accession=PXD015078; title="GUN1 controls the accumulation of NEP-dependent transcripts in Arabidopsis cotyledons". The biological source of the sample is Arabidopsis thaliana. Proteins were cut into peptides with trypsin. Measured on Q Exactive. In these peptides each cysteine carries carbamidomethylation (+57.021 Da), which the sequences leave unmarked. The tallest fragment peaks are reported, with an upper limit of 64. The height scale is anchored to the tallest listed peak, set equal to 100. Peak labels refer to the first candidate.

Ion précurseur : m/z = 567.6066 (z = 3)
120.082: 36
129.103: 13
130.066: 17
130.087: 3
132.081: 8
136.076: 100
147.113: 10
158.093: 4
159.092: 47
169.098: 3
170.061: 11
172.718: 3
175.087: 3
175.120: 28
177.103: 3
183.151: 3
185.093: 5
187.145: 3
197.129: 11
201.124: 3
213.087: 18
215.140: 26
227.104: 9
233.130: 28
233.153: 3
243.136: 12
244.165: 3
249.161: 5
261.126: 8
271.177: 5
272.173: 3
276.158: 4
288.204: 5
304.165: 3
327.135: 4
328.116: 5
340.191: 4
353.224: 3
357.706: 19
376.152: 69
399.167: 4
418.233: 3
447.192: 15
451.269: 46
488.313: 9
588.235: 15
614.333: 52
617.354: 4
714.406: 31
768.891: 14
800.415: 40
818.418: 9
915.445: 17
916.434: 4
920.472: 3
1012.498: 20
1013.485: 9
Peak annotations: y1 +R (175.120) | y2 +I (288.204) | y3 +Y (451.269) | y4 +Y (614.333) | y5 +W (800.415) | y6 +D (915.445) | y7 +P (1012.498) | b2 +EL (243.136) | y1-17 (158.093) | y2-17 (271.177) | a2 (215.140) | int. AP (169.098) | int. DP-28 (185.093) | int. DP (213.087) | int. PY-28 (233.130) | int. PY (261.126) | int. YY (327.135) | int. DPD (328.116) | int. PYD (376.152) | int. PDW (399.167) | int. APYD (447.192) | int. PYDPD (588.235) | imm(Y) (136.076) | imm(W) (159.092)
Best candidate: ELAPYDPDWYYIR (confidence 0.99)
Modified residues: none | Theoretical neutral mass: 1699.7882 Da | Matched intensity: 68% | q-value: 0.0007 | Neutral mass: 1699.798 Da | Residues the ladder does not order: E1-L2, A3-D6